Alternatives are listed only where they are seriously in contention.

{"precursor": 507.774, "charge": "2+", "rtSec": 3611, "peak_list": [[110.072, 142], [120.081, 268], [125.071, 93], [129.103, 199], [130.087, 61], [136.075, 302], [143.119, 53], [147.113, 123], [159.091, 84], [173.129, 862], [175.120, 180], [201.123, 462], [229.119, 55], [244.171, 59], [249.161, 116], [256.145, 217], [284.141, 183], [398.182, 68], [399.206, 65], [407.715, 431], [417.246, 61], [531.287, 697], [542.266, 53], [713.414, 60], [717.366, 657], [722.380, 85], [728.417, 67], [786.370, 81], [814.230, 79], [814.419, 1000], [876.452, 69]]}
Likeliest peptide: TVPWLENR, probability 0.45; alternatively SIPWNLER, probability 0.30
The evidence is split between these peptides.
Explained peaks for the leading candidate: imm W = 159.091, a2+ = 173.129, y1+ = 175.120, b2+ = 201.123, int. PW-CO = 256.145, int. PW = 284.141, y6++ = 407.715, y4+ = 531.287, y5+ = 717.366, y6+ = 814.419

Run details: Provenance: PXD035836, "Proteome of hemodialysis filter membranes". The sample was prepared from Homo sapiens. Recorded for this sample: material: hemodialysis membrane eluate; clinical group: end stage renal disease; treatment: hemodialysis; extract: chaotropic buffer elution; time: day 5; method: Orbitrap Exploris 480 with FAIMS. The proteins underwent trypsin digestion. Fragmentation type: HCD.